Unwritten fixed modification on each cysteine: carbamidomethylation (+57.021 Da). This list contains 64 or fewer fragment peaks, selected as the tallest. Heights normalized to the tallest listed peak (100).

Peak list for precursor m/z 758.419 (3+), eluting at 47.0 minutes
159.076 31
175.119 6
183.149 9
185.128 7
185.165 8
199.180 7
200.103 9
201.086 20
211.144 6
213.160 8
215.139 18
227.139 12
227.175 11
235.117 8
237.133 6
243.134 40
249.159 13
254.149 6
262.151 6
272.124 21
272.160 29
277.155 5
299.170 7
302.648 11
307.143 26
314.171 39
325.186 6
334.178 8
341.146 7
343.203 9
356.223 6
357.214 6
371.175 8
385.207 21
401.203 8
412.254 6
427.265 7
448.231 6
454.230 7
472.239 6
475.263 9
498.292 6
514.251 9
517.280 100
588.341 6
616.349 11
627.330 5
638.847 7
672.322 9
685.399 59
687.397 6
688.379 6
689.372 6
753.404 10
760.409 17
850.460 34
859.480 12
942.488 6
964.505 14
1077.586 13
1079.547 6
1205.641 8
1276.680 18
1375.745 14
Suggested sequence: SALEAAEIIVAQINPHVPLCK
Conf.: almost certain, 99%
Modified residues: only the fixed ones
Elemental formula: C101H169N27O30S
Explained intensity: 72%
Cleavages seen: 15 of 20
Protein: Acetyl coenzyme A hydrolase transferase (EmuJ_001087900, A0A068YM40)
Residues: 175-195
Species: Echinococcus multilocularis
Order taken from the database: S1-A2, A6-E7, P18-L19, C20-K21
Peak labels: 159.076 is b2, 183.149 is int(PL-CO), 185.128 is int(AL), 185.165 is int(IV-CO), 199.180 is int(II-CO), 200.103 is int(AQ), 201.086 is int(EA), 211.144 is int(PL), 213.160 is int(IV), 215.139 is int(LE-CO), 227.175 is int(II), 235.117 is int(PH), 237.133 is int(HV), 243.134 is int(LE), 254.149 is b3-H2O, 272.124 is int(EAA), 272.160 is b3, 299.170 is int(VAQ), 307.143 is y2, 314.171 is int(ALE), 325.186 is int(INP), 371.175 is int(PLC), 385.207 is int(ALEA), 401.203 is b4, 412.254 is int(IVAQ), 448.231 is int(NPHV), 454.230 is b5-H2O, 472.239 is b5, 517.280 is y4, 616.349 is y5, 638.847 is y11++, 672.322 is b7, 688.379 is y12++, 753.404 is y6, 850.460 is y7, 964.505 is y8, 1077.586 is y9, 1205.641 is y10, 1276.680 is y11, 1375.745 is y12

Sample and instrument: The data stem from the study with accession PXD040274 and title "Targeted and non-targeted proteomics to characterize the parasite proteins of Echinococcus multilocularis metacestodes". The specimen is from Echinococcus multilocularis. The sample: material: metacestode vesicle tissue; method: nanoLC C18, Q Exactive, data-dependent label-free. Protease used: trypsin. Note that fragmentation was by HCD.